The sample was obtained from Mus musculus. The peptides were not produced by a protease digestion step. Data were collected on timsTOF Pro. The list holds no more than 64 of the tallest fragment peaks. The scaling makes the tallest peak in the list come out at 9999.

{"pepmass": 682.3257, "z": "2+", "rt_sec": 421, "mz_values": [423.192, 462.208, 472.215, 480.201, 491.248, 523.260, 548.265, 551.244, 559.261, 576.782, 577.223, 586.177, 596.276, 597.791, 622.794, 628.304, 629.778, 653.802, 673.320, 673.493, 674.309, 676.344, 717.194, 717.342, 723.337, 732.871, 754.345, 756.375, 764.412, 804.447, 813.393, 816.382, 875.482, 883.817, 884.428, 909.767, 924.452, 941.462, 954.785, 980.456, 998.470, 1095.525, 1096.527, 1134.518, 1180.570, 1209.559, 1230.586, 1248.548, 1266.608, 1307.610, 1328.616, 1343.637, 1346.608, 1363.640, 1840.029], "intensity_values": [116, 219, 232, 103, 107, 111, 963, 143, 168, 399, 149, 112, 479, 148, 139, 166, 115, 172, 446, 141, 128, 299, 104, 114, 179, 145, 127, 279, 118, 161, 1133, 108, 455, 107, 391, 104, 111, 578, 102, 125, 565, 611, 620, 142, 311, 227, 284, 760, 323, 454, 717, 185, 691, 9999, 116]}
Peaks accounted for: [(472.215, "y(7)"), (628.304, "y(8)"), (756.375, "y(10)"), (813.393, "y(11)"), (884.428, "y(12)"), (941.462, "y(13)"), (998.470, "y(14)"), (1095.525, "y(15)"), (548.265, "y(15)²⁺"), (576.782, "y(16)²⁺"), (1209.559, "y(17)"), (653.802, "y(18)²⁺"), (423.192, "b(6)"), (551.244, "b(8)"), (1134.518, "b(16)"), (596.276, "b(17)²⁺"), (462.208, "b(7)-H2O"), (559.261, "b(16)-NH3²⁺"), (1230.586, "b(18)-H2O"), (523.260, "a(8)"), (673.320, "prec-H2O²⁺"), (1363.640, "prec"), (1096.527, "y(15)+i")]
Best candidate: GPGGPGGAGGARGGAGGGP (near certain, 99%)
Modified residues: none; Calculated mass: 1362.6389 Da; Mass error: -1.5 ppm; Bonds covered: 13 of 18; Protein match: Neurogranin (Nrgn, P60761); Species: Mus musculus; Observed mass: 1362.637 Da